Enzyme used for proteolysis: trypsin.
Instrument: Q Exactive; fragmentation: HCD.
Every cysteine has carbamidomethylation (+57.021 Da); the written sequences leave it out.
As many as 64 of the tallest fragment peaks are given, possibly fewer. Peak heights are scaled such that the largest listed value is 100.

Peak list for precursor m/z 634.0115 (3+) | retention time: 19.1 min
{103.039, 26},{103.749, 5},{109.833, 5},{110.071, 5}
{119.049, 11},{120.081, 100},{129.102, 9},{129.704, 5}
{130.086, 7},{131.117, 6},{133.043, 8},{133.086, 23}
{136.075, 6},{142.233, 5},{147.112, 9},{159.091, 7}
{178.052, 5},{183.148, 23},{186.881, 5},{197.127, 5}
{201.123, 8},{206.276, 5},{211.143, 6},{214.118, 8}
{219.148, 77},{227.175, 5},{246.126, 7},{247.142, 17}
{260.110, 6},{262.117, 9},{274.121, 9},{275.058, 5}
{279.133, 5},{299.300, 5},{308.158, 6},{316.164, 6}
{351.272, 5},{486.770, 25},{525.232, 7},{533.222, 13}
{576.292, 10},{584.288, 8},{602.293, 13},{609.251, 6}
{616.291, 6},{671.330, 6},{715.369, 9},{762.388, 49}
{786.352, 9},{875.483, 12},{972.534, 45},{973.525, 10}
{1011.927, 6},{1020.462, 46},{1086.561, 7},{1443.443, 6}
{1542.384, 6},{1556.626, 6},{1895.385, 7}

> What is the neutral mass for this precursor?
The expression (m/z − 1.00728) × 3 evaluates to 1899.013 Da.

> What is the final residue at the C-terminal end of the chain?
Lysine, i.e. K.

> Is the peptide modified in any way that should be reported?
No modifications to list.

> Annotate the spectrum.
- y1-H2O, 129.102
- y1-NH3, 130.086
- Imm-C(cam), 133.043
- y1, 147.112
- a2, 246.126
- b2, 274.121
- y9^2, 486.770
- y5, 576.292
- b6-H2O, 584.288
- b6, 602.293
- b7, 715.369
- y7, 762.388
- y8, 875.483
- y9, 972.534
- y10, 1086.561

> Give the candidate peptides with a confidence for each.
LCVASALVNPLSVDNISK (0.99)